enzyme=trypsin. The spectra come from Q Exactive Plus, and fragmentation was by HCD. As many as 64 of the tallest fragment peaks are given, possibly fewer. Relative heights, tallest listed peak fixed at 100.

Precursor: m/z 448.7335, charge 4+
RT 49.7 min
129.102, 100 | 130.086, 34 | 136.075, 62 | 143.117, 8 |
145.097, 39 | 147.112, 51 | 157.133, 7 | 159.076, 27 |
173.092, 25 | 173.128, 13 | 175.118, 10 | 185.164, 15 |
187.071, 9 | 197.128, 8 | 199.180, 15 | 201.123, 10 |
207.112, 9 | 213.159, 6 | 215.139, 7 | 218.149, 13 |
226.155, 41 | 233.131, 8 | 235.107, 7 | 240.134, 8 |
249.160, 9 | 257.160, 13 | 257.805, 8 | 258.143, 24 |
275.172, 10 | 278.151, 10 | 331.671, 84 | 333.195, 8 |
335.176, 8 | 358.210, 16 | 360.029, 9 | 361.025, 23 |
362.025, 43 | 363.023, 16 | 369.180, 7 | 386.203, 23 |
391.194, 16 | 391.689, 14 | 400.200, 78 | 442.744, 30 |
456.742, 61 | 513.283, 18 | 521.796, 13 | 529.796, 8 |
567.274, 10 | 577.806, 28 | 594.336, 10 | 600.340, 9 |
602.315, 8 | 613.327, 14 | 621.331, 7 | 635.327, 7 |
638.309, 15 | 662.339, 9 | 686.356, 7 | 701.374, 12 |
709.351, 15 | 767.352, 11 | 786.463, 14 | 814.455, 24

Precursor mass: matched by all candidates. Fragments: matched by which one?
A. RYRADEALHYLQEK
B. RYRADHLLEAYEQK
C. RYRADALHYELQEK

B

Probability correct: 99%
Matched peaks:
y1	147.112
y2	275.172
y4	567.274
y5	638.309
y6	767.352
b5	662.339
b5²⁺	331.671
b6²⁺	400.200
b7²⁺	456.742
b8²⁺	513.283
b9²⁺	577.806
b10²⁺	613.327
y1-H2O	129.102
y1-NH3	130.086
y2-H2O	257.160
y2-NH3	258.143
y3-H2O	386.203
b6-H2O²⁺	391.194
b6-NH3²⁺	391.689
AD-CO internal	159.076
AD internal	187.071
AY-CO internal	207.112
AY internal	235.107
immonium Y	136.075